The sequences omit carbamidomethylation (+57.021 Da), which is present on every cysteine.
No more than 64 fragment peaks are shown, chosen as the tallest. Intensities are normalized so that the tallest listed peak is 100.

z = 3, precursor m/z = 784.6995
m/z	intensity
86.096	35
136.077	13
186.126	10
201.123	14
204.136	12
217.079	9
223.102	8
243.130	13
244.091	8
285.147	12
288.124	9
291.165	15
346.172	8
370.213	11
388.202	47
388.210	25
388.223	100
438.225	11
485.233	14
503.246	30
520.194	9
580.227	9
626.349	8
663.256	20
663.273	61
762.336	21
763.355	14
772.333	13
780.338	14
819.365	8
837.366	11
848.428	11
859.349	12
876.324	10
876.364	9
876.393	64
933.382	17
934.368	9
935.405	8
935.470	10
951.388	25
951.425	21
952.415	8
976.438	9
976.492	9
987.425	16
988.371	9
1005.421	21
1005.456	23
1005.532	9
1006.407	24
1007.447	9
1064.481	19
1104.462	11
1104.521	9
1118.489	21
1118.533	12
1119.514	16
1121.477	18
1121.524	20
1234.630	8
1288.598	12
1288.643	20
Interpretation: ISYTDAEGNLGLLENVCDPSGK 0.99
Mass error: -7.8 ppm
Bonds covered: 15 of 21
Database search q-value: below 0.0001
From protein: WD repeat and HMG-box DNA-binding protein 1 (WDHD1, O75717)
Protein positions: 288-309
Species: Homo sapiens
Order taken from the database: I1-S2, Y3-E7, G21-K22
Interpreted peaks:
388.22: y_4
876.39: y_8
663.27: y_6
86.10: immonium L/I
503.25: y_5
951.39: b_9
762.34: y_7
1005.42: y_9
1121.52: b_11
1064.48: b_10
933.38: b_9-H2O
987.43: y_9-H2O
291.17: y_3
201.12: b_2
780.34: b_7
485.23: y_5-H2O
136.08: immonium Y
204.14: y_2
1288.60: y_12
1118.53: y_10
859.35: y_8-NH3
370.21: y_4-H2O
1104.46: b_11-NH3
837.37: b_8
934.37: b_9-NH3
217.08: internal-TD
244.09: internal-EN
346.17: b_3-H2O
819.37: b_8-H2O

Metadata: Species sampled: Homo sapiens. Sample details: material: induced pluripotent stem cells; strain: 32R1-P32. Protease: trypsin. Instrument used: TripleTOF 5600.